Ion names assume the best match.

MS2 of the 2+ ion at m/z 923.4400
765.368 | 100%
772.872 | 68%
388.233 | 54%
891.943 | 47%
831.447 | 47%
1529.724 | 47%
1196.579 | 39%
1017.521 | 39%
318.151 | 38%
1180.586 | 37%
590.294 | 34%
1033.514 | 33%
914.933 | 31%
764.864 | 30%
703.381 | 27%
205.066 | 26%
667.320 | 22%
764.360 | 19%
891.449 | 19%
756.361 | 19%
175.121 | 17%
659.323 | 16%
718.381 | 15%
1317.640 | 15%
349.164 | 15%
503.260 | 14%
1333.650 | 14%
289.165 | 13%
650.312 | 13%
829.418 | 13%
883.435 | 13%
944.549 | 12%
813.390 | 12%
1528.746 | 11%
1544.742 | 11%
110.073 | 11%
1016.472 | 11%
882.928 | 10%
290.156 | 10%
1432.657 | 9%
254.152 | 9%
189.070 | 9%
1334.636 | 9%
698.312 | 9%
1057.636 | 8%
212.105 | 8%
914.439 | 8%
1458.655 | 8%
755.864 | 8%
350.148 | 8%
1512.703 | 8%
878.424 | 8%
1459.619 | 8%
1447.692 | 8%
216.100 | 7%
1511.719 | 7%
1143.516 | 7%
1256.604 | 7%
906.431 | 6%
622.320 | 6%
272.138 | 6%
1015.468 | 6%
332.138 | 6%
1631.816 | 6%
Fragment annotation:
175.121	y1
289.165	y2
388.233	y3
503.260	y4
590.294	y5
703.381	y6
831.447	y7
1017.521	y8
1180.586	y9
1317.640	y10
659.323	y10 2+
1528.746	y12
205.066	b2
318.151	b3
1143.516	b9
1256.604	b10
1458.655	b12
272.138	y2-NH3
1511.719	y12-NH3
755.864	y12-H2O 2+
756.361	y12-NH3 2+
254.152	b3-CH4SO
290.156	a3
891.449	precursor-CH4SO 2+
914.439	precursor-H2O 2+
914.933	precursor-NH3 2+
212.105	int(PN)
349.164	int(PNH)
698.312	int(PNHYW)
110.073	imm. H
Plausible peptides:
#1 M(ox)GLPNHYWQLSDVNR [70%]
#2 MGLPNHYW(ox)QLSDVNR [15%]
These differ only in where the modification sits.
Source protein: Phosphatidylinositol-3-phosphate phosphatase MTMR7 (MTMR7, Q9Y216)
Taxon: Homo sapiens

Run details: Sample: Homo sapiens. The proteins underwent trypsin digestion. Fragmentation = HCD.